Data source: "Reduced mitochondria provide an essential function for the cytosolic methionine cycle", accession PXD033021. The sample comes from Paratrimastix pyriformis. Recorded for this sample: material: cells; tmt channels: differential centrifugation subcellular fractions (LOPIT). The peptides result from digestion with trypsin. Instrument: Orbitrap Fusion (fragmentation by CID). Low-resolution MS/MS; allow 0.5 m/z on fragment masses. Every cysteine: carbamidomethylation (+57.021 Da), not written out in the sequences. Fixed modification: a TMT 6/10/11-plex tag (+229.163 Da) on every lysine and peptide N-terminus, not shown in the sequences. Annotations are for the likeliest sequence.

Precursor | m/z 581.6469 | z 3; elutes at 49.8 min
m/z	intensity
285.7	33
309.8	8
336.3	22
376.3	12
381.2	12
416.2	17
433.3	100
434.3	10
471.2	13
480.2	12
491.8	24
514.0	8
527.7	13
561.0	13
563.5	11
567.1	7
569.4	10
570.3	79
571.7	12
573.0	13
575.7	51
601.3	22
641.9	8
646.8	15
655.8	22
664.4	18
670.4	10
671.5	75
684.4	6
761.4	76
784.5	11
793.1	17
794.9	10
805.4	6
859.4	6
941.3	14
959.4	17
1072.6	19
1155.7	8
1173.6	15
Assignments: y1 at 376.3; y2 at 433.3; y3 at 570.3; y3^2 at 285.7; y4 at 671.5; y4^2 at 336.3; y5 at 784.5; y7^2 at 491.8; y8^2 at 571.7; y10^2 at 664.4; b2 at 416.2; b4 at 601.3; b5 at 761.4; b7 at 959.4; b7^2 at 480.2; b8 at 1072.6; b9 at 1173.6; b10^2 at 655.8; b11^2 at 684.4; b7-18^2 at 471.2; b8-18^2 at 527.7; b10-18^2 at 646.8; p-18^3 at 575.7; y2 13C at 434.3
Sequences that fit: {"ADGQCPTITHGK": "secure"}
Modifications: only the fixed ones; Chemical formula: C68[13C]8H125N19[15N]2O23S; Error: +0.1 ppm; Share of listed intensity explained: 81%; Source protein: Maltase 1 (PAPYR_929, A0ABQ8UY51); Precursor neutral mass: 1741.919 Da; Residues the ladder does not order: A1-D2, G3-Q4, P6-T7